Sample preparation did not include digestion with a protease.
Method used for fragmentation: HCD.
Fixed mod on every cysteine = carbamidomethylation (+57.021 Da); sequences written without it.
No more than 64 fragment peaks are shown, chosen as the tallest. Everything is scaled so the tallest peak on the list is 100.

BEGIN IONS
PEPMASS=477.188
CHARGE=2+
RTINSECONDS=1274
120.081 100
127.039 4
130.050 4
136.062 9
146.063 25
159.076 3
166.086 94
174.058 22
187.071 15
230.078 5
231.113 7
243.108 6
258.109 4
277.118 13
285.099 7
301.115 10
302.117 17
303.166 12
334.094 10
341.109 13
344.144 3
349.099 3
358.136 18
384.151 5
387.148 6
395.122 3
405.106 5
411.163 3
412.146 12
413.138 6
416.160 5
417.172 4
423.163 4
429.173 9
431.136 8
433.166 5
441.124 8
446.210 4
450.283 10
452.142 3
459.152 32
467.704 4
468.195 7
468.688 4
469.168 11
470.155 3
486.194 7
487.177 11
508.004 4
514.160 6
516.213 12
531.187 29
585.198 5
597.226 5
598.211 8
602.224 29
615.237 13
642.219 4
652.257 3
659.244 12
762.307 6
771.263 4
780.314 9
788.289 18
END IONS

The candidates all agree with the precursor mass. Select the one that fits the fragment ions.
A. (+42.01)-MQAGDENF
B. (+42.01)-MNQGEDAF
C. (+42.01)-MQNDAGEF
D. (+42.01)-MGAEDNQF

(C)

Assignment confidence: high, 99%
Fragment ions: 120.081 immonium F; 146.063 a1; 159.076 internal-DA-28; 166.086 y1; 174.058 b1; 187.071 internal-DA; 230.078 internal-ND; 243.108 internal-QN; 258.109 internal-AGE; 277.118 y2-18; 301.115 internal-NDA; 302.117 b2; 358.136 internal-QND; 416.160 b3; 429.173 internal-QNDA; 514.160 b4-17; 531.187 b4; 585.198 b5-17; 602.224 b5; 642.219 b6-17; 652.257 y6; 659.244 b6; 762.307 y7-18; 771.263 b7-17; 780.314 y7; 788.289 b7